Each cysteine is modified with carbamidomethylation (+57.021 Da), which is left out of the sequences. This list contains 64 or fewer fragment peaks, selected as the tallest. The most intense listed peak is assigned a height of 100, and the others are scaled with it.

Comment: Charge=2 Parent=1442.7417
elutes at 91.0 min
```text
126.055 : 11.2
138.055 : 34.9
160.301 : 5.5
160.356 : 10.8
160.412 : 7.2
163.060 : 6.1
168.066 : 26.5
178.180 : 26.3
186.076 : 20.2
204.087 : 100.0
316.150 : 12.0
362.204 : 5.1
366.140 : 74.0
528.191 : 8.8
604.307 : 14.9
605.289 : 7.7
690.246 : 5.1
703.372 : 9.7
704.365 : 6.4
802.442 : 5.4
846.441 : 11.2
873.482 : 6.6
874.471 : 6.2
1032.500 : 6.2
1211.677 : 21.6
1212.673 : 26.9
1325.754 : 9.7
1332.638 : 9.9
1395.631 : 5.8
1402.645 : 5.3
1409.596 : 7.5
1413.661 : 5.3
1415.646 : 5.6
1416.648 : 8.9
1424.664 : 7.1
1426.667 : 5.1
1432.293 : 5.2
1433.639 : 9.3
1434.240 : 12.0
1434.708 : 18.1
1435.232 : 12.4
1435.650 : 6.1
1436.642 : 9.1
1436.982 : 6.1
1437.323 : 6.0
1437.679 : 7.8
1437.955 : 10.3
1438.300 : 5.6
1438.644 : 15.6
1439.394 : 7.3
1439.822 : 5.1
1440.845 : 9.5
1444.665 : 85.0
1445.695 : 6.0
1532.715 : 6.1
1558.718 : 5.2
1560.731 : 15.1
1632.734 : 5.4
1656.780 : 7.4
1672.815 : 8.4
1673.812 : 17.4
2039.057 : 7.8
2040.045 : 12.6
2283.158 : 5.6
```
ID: LQDAFSAIGQ[Deamidated]NADLDLPQIAVVGGQSAGK
Probability: 80%
Lower-ranked matches: something else - 20%
Neutral mass: 2883.469 Da
Fragment annotation: 1212.67: y13 M+1; 1211.68: y13; 1673.81: b16; 1560.73: b15; 604.31: y7; 2040.05: y21 M+1; 1434.24: prec-NH3 2+; 846.44: b8; 703.37: y8; 2039.06: y21; 1656.78: b16-NH3; 873.48: y10; 1032.50: b10; 1445.70: b14; 802.44: y9; 362.20: y4

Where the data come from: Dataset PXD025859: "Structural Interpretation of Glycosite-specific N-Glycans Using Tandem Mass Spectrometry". Sample details: organism: Mus musculus; material: brain; treatment: sialidase. Proteins were subjected to digestion with trypsin. Acquisition: HCD on Orbitrap Fusion Lumos.